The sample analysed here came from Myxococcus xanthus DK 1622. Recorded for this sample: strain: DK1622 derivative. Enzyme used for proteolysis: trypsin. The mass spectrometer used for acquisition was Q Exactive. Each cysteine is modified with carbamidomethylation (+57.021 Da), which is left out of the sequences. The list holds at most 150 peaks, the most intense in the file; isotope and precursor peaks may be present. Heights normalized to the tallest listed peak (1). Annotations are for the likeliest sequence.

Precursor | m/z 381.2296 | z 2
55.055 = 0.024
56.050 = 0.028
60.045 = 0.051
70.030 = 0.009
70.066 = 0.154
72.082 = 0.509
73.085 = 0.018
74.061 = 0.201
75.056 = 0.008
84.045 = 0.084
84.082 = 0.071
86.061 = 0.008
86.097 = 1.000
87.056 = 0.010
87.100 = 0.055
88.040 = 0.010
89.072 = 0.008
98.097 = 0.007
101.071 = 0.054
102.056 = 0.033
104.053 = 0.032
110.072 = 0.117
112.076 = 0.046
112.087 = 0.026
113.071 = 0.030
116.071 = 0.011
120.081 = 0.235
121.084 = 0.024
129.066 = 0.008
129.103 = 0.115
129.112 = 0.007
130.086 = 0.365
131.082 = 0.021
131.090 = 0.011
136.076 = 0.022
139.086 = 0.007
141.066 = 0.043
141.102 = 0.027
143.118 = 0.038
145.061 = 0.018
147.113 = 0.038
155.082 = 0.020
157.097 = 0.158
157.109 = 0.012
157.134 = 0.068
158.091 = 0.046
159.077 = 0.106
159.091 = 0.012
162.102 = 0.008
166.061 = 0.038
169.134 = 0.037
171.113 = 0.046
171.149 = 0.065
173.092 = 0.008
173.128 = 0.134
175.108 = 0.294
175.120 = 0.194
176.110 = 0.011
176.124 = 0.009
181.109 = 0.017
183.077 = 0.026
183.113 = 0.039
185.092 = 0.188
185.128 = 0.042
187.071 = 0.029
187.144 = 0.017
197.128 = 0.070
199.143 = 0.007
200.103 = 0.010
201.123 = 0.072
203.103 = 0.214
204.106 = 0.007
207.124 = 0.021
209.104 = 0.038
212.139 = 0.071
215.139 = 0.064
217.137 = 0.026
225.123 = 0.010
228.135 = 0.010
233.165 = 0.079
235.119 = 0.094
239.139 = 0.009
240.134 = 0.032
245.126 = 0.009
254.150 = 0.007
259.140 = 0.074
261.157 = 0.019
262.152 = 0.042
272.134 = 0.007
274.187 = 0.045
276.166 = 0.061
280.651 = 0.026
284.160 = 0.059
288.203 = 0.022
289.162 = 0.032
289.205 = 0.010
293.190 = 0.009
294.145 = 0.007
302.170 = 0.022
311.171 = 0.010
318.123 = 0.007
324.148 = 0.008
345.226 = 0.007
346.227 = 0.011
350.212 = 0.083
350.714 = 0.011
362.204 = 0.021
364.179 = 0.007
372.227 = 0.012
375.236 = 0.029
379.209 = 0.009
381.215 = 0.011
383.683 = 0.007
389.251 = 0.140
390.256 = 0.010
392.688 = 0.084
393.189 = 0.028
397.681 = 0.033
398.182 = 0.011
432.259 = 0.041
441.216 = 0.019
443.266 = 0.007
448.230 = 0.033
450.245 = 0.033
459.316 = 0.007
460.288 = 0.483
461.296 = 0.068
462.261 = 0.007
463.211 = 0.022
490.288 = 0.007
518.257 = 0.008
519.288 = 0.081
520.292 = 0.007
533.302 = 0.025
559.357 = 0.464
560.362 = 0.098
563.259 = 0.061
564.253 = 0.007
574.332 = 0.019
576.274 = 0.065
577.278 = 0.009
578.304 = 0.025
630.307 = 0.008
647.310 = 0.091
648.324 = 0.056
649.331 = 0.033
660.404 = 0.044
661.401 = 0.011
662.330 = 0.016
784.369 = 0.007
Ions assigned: 72.082 -> Imm-V, 73.085 -> Imm-V+i, 74.061 -> a1, 86.097 -> Imm-L/I, 87.100 -> Imm-L/I+i, 112.087 -> Imm-R-NH3, 129.112 -> Imm-R, 143.118 -> internal-VA-CO, 157.109 -> y1-H2O, 157.134 -> internal-AL-CO, 158.091 -> y1-NH3, 171.113 -> internal-VA, 173.128 -> internal-TV-CO, 175.108 -> a2, 175.120 -> y1, 176.110 -> a2+i, 176.124 -> y1+i, 183.113 -> internal-TV-H2O, 185.092 -> b2-H2O, 185.128 -> internal-AL, 187.144 -> internal-LT-CO, 197.128 -> internal-LT-H2O, 201.123 -> internal-TV, 203.103 -> b2, 204.106 -> b2+i, 215.139 -> internal-LT, 259.140 -> y2-NH3, 276.166 -> y2, 284.160 -> b3-H2O, 302.170 -> b3, 372.227 -> prec-H2O^2, 389.251 -> y3, 390.256 -> y3+i, 443.266 -> y4-NH3, 460.288 -> y4, 559.357 -> y5, 560.362 -> y5+i, 660.404 -> y6
Candidate: TTVALTR (99%)
PTMs: none
Chemical formula: C32H60N10O11
Explained intensity: 55%
Cleavages seen: 6 of 6
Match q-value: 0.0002
From protein: PQQ enzyme repeat domain protein (MXAN_3768, Q1D5X3)
Neutral mass: 760.445 Da
Residues whose order the peaks leave open: none